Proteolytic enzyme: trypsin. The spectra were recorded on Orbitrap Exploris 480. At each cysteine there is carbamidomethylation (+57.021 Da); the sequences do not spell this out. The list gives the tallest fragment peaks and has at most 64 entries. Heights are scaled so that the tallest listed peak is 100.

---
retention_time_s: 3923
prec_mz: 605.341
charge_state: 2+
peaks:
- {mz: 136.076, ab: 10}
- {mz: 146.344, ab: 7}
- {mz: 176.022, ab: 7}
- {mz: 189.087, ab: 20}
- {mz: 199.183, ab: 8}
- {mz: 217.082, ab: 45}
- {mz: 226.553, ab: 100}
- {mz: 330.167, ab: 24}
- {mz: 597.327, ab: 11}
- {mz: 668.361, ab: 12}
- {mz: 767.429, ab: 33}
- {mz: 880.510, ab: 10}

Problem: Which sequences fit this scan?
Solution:
- SELIVATFTTK | 0.99

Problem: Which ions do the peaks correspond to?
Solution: a2 = 189.087 | b2 = 217.082 | b3 = 330.167 | y5 = 597.327 | y6 = 668.361 | y7 = 767.429 | y8 = 880.510

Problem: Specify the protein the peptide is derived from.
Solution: Fibronectin (JM64_01780, A0A172T1Y9, Fervidobacterium pennivorans), residues 214 to 224; the same sequence is also encoded elsewhere (other genes: 2).

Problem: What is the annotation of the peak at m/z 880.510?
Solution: The ion observed at m/z 880.510 is y8. It represents the last 8 residues (IVATFTTK), charge 1+.